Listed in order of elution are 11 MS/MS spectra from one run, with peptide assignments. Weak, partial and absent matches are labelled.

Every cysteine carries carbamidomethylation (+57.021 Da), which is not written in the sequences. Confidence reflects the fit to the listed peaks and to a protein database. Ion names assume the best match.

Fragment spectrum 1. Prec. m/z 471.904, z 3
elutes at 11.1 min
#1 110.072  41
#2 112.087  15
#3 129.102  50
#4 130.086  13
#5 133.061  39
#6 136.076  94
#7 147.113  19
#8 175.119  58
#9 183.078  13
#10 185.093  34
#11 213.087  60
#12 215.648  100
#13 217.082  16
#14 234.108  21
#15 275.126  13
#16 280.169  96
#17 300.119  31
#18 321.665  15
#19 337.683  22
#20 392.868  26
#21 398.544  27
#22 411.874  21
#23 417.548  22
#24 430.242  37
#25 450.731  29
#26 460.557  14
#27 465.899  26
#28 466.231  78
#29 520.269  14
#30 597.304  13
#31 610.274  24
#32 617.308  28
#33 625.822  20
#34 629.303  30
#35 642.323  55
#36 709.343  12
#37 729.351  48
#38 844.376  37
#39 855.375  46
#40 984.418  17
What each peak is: nothing assigned
Proposed peptides: none found

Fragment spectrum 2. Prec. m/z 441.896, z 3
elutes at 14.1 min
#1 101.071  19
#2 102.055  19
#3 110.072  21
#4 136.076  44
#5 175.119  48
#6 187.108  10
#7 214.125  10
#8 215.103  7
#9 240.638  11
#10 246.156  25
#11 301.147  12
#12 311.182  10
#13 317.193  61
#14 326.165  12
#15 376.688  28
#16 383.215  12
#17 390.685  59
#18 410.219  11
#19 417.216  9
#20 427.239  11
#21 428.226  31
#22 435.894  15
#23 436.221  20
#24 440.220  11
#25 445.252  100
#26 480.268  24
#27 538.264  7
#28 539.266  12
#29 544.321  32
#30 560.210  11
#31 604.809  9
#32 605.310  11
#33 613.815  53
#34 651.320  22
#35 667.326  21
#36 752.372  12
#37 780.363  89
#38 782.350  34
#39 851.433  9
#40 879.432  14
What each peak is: 175.119 y1 +R | 246.156 y2 +A | 317.193 y3 +A | 445.252 y4 +Q | 544.321 y5 +V | 613.815 y12++ | 311.182 b3 +PGR | 651.320 b7 | 326.165 b7++ | 780.363 b8 +E | 390.685 b8++ | 879.432 b9 +V | 440.220 b9++ | 427.239 y4-H2O | 428.226 y4-NH3 | 604.809 y12-H2O++ | 752.372 a8 | 851.433 a9 | 435.894 precursor-H2O+++ | 436.221 precursor-NH3+++ | 101.071 Q immonium | 102.055 E immonium | 605.310 y12-H2O++ isotope
Proposed peptides:
1. PGRPEGGEVQAAR [secure, 99%]
Calculated monoisotopic mass: 1322.6691 Da
Order not fixed by the main ion series: G2-R3, P4-G7

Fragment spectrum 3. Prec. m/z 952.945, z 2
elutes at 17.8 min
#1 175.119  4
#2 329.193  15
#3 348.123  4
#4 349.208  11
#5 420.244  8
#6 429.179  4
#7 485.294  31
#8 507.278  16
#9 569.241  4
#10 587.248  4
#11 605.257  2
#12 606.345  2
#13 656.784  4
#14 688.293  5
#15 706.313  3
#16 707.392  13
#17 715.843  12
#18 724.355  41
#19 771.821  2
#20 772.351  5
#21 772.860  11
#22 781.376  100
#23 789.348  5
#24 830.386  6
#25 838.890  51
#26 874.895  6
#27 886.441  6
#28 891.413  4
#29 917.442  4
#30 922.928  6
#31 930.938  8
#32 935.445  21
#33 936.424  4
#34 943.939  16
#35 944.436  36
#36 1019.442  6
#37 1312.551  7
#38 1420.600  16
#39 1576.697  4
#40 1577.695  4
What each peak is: nothing assigned
Proposed peptides: unassigned

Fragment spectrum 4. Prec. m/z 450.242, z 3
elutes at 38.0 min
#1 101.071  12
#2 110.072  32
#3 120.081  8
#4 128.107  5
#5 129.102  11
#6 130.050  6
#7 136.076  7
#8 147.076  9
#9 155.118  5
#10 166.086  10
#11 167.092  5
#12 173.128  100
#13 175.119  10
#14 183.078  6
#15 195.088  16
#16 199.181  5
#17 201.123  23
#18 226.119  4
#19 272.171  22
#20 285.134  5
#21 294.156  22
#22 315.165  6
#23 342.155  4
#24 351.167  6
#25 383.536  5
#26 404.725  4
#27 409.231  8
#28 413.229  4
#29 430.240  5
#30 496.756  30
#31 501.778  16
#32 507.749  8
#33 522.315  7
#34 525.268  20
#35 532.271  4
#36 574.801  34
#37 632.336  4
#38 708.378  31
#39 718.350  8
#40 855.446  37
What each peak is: 175.119 y1 +R | 430.240 y4 +PGT | 404.725 y7++ +HIQ | 501.778 y9++ +PP | 101.071 Q immonium | 110.072 H immonium
Proposed peptides:
1. VM[Oxidation]VPPHIQPGTR via the M+1 peak [outside chance, 30%]
2. something unlisted [favoured, 70%]

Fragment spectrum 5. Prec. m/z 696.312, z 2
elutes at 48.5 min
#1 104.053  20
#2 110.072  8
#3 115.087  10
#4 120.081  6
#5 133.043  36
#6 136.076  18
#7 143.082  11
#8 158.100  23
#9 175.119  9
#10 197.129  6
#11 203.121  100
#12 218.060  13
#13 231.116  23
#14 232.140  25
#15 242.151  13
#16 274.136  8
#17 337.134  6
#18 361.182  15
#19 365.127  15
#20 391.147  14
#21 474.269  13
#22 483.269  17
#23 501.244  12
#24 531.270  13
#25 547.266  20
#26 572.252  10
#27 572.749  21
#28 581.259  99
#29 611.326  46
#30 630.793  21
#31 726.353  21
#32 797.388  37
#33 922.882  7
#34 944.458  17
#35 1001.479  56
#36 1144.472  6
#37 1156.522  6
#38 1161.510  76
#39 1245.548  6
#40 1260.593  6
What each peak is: nothing assigned
Proposed peptides: unknown

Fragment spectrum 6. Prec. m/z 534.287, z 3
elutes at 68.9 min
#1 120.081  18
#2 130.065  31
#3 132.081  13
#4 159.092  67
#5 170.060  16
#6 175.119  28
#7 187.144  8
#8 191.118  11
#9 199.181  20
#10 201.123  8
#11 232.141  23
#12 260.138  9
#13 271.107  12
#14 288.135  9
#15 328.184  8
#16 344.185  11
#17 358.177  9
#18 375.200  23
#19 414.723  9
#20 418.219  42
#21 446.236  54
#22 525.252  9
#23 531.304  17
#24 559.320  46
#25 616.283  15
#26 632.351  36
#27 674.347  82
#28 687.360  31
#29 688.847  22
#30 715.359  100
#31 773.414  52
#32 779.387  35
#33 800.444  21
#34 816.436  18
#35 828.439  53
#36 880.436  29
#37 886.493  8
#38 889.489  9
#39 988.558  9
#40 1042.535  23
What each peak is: 175.119 y1 +R | 375.200 y3 +AE | 446.236 y4 +A | 559.320 y5 +L | 674.347 y6 +D | 773.414 y7 +V | 886.493 y8 +I | 616.283 b6 | 715.359 b7 +V | 358.177 b7++ | 828.439 b8 +I | 414.723 b8++ | 1042.535 b10 +VD | 687.360 a7 | 800.444 a8 | 328.184 IVD internal
Proposed peptides:
1. SMRPGSVIVDLAAER [probable, 85%]
2. something unlisted [outside chance, 15%]
Calculated monoisotopic mass: 1599.8403 Da
Order not fixed by the main ion series: S1-S6, A13-E14

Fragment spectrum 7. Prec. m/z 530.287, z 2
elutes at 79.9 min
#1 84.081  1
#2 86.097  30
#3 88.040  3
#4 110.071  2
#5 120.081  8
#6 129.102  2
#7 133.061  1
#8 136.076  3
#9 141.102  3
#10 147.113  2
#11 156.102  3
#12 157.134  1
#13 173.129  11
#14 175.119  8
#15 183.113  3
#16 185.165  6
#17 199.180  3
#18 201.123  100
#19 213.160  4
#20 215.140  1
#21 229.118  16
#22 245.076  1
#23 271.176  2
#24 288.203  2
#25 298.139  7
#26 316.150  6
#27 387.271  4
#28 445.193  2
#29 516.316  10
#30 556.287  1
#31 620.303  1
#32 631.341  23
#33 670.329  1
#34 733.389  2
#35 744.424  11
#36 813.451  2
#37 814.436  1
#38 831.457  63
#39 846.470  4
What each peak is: nothing assigned
Proposed peptides: unidentified

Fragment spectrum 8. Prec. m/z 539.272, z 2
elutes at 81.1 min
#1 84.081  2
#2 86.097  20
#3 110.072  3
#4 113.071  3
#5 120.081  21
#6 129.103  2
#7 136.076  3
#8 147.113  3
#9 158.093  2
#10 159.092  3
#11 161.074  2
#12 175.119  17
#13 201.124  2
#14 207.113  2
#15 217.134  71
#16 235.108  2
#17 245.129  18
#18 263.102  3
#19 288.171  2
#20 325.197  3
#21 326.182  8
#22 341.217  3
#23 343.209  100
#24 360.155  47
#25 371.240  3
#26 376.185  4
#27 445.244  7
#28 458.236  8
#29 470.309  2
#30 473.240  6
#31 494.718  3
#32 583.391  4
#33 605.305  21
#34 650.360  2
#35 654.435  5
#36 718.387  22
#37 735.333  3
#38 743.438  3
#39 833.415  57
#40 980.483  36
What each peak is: 175.119 y1 +R | 343.209 y3 +PA | 458.236 y4 +D | 605.305 y5 +F | 718.387 y6 +L | 833.415 y7 +D | 980.483 y8 +F | 245.129 b2 +PF | 360.155 b3 +D | 473.240 b4 +L | 735.333 b6 +FD | 158.093 y1-NH3 | 325.197 y3-H2O | 326.182 y3-NH3 | 217.134 a2 | 445.244 a4 | 235.108 FD-CO internal | 263.102 FD internal | 376.185 FDL internal | 86.097 L/I immonium | 120.081 F immonium
Proposed peptides:
1. PFDLFDPAR [secure, 99%]
Calculated monoisotopic mass: 1076.5291 Da
From protein: Chaperone protein HtpG (htpG, A0ABX6EJZ7)
Order not fixed by the main ion series: P7-A8

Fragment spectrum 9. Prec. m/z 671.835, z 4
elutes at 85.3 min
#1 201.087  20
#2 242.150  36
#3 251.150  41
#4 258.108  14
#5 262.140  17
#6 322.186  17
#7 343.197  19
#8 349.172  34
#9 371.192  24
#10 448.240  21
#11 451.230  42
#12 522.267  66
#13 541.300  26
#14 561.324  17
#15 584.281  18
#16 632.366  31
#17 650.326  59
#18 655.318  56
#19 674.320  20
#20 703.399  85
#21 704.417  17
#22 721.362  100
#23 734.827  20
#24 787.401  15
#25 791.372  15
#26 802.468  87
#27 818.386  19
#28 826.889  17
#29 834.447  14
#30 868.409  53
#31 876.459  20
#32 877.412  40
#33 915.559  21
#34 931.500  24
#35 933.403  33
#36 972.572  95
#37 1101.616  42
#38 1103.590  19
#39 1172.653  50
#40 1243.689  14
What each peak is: nothing assigned
Proposed peptides: unidentified

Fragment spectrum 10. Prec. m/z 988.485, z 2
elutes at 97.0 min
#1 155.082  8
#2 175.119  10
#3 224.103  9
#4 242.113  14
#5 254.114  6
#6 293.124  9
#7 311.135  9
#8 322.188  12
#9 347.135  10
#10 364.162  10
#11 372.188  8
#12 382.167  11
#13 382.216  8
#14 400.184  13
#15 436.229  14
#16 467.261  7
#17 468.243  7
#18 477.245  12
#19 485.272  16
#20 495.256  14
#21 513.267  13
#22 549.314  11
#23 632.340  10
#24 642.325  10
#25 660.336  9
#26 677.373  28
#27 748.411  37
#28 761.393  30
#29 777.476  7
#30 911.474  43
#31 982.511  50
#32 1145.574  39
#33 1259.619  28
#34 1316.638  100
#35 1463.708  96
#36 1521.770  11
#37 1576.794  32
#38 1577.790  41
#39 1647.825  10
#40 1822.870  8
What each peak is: nothing assigned
Proposed peptides: no confident match

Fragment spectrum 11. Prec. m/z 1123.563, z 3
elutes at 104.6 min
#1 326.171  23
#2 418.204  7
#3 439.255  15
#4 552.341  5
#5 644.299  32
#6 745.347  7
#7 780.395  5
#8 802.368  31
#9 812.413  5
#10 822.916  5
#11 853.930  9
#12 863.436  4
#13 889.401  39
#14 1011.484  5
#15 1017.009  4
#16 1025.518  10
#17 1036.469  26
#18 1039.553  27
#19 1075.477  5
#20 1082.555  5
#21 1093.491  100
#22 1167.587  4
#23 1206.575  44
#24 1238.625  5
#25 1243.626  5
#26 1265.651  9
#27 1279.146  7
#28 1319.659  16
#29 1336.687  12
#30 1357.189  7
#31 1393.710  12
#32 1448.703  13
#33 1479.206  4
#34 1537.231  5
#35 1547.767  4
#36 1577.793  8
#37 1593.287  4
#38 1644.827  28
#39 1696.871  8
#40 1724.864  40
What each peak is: 418.204 y4 | 644.299 y6 +PE | 745.347 y7 +T | 802.368 y8 +G | 889.401 y9 +S | 1036.469 y10 +F | 1093.491 y11 +G | 1206.575 y12 +L | 1319.659 y13 +I | 1448.703 y14 +E | 1547.767 y15 +V | 1644.827 y16 +P | 822.916 y16++ | 1017.009 y20++ | 1243.626 y24++ | 1279.146 y25++ +A | 812.413 b8 | 1039.553 b10 +AR | 1265.651 b12 +PE | 1336.687 b13 +A | 1393.710 b14 +G | 1577.793 b16 +PS | 1724.864 b17 +F | 1025.518 b20++ +PVE | 1075.477 y11-H2O | 780.395 b16-H2O++ | 853.930 b17-H2O++ | 1696.871 a17 | 326.171 PVE internal | 439.255 PVEI internal | 552.341 PVEIL internal
Proposed peptides:
1. ALLDDK[Formyl]GAARPEAGPSFPVEILGFSGTPEAGDR [probable, 90%]
Calculated monoisotopic mass: 3367.6684 Da
From protein: Translation initiation factor IF-2 (infB, A0ABX6EI45)
Order not fixed by the main ion series: A1-A8, P11-E12, P15-S16, P28-E29, A30-R33

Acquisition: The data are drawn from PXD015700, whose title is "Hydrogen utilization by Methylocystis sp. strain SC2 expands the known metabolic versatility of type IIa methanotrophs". Taxonomy: Methylocystis hydrogenophila. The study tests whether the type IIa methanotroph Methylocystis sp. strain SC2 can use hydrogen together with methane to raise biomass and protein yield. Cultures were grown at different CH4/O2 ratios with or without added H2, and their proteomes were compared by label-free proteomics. Recorded for this sample: strain: SC2; material: cells. Enzymatic digestion was performed using trypsin. What were the spectra measured on? Q Exactive.